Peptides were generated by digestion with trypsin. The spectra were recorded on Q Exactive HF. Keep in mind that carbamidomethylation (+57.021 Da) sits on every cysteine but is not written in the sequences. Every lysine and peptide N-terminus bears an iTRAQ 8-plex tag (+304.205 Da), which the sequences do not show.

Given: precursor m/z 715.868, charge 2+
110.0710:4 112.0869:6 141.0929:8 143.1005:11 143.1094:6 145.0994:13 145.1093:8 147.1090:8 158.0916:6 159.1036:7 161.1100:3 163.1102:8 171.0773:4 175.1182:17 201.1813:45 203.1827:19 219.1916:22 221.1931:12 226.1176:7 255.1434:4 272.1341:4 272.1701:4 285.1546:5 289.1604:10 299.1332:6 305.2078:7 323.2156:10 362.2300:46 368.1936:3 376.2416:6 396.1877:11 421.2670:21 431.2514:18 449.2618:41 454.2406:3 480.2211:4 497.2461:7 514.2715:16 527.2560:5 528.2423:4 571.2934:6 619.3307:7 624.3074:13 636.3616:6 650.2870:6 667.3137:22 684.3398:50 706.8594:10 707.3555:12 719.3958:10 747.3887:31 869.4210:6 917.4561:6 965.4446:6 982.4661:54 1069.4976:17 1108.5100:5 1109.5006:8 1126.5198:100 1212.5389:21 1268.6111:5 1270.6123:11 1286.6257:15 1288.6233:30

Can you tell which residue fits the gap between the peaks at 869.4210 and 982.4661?
Gap: 113.0451 | Match: proline (P) with oxidation | Residue mass: 113.0477

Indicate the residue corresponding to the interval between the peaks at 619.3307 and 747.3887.
For a gap of 128.0580, the match is glutamine (Q), with residue mass 128.0586.

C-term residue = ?
Arginine, written R.

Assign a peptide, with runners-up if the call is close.
GSP[+15.9949]GQP[+15.9949]GPQGGR (90%)

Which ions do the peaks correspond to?
ion	m/z
imm. R-NH3	112.0869
y1-NH3	158.0916
internal P[+15.9949]G	171.0773
y1	175.1182
internal PQ	226.1176
y3-NH3	272.1341
y3	289.1604
internal P[+15.9949]GQ	299.1332
b1	362.2300
internal QP[+15.9949]GP	396.1877
a2	421.2670
b2-H2O	431.2514
b2	449.2618
y5-NH3	497.2461
y5	514.2715
y6	571.2934
b4	619.3307
y7-NH3	667.3137
y7	684.3398
p-H2O²⁺	706.8594
p-NH3²⁺	707.3555
a5	719.3958
b5	747.3887
y9	869.4210
b7	917.4561
y10-NH3	965.4446
y10	982.4661
y11	1069.4976

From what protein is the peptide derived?
Putative collagen alpha-2(IX) chain-like isoform X2 (C7M84_002020, A0A3R7N7F6), residues 190 to 201.

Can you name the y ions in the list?
y1, y3, y5, y6, y7, y9, y10 and y11.

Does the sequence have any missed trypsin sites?
It has none.

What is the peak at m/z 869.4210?
It is y9 at m/z 869.4210: the last 9 residues (GQPGPQGGR), charge 1+.